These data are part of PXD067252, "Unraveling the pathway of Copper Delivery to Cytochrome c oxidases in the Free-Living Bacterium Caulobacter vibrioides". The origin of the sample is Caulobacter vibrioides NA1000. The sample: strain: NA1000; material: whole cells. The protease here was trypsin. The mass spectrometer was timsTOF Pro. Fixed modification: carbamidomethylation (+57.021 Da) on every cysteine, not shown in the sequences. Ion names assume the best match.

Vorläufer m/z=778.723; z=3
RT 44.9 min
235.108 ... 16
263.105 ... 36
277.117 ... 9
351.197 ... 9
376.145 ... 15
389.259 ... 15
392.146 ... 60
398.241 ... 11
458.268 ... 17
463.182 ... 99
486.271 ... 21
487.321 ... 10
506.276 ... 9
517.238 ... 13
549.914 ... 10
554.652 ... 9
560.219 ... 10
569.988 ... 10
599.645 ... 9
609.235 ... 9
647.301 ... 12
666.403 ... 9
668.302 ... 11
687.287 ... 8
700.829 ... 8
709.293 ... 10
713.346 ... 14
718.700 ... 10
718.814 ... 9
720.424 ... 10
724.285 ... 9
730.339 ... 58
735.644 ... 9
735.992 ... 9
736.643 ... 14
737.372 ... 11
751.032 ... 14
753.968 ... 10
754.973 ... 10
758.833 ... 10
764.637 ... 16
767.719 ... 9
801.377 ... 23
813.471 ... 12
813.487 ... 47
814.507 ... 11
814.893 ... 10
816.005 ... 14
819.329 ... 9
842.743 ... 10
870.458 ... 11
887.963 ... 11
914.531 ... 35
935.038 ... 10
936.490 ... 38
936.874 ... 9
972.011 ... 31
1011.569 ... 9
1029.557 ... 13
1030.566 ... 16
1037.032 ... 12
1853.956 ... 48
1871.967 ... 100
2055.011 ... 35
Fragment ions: 487.321 y4 | 813.487 y7 | 914.531 y8 | 1029.557 y9 | 887.963 y16++ | 1871.967 y17 | 936.490 y17++ | 972.011 y18++ | 263.105 b2 | 392.146 b3 | 463.182 b4 | 730.339 b7 | 801.377 b8 | 398.241 y7-H2O++ | 506.276 y9-H2O++ | 1853.956 y17-H2O | 2055.011 y19-NH3 | 235.108 a2 | 277.117 int. FE | 486.271 int. PVAAF | 1030.566 y9 13C
Top hit: DFEAPVAAFEDIDTPTQVIQK
ID confidence: 99%
Other contenders: none
Theoretical neutral mass: 2333.1427 Da
Cleavages seen: 10 of 20
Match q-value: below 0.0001
From protein: Homogentisate 1,2-dioxygenase (hmgA, B8H072)
Residues: 219-239
Organism: Caulobacter vibrioides
Observed mass: 2333.147 Da